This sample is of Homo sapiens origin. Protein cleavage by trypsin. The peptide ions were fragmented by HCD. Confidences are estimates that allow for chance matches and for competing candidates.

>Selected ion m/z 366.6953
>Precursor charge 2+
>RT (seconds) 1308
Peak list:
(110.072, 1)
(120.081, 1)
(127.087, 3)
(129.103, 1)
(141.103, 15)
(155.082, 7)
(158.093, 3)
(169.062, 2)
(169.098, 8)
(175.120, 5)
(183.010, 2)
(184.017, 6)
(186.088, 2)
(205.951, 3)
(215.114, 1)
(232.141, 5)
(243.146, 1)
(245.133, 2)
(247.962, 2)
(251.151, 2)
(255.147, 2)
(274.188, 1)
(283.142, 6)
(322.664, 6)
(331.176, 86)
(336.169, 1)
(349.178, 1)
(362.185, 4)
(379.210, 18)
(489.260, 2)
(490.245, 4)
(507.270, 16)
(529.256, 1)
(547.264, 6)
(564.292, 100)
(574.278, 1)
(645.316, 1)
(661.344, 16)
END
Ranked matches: {"APGQFGR": "99%"}
Mods: none
Elemental formula: C32H49N11O9
Monoisotopic mass: 731.3715 Da
Error: +6.2 ppm
Matched intensity: 91%
Protein: Polypeptide N-acetylgalactosaminyltransferase 5 (GALNT5, Q7Z7M9)
Protein positions: 437-443
Matched peaks: 120.08 [imm F] | 127.09 [int. PG-CO] | 141.10 [a2] | 155.08 [int. PG] | 158.09 [y1-NH3] | 169.10 [b2] | 175.12 [y1] | 186.09 [int. GQ] | 215.11 [y2-NH3] | 232.14 [y2] | 283.14 [int. PGQ] | 322.66 [y6-NH3 2+] | 331.18 [y6 2+] | 336.17 [b4-H2O] | 362.19 [y3-NH3] | 379.21 [y3] | 489.26 [y4-H2O] | 490.25 [y4-NH3] | 507.27 [y4] | 547.26 [y5-NH3] | 564.29 [y5] | 661.34 [y6]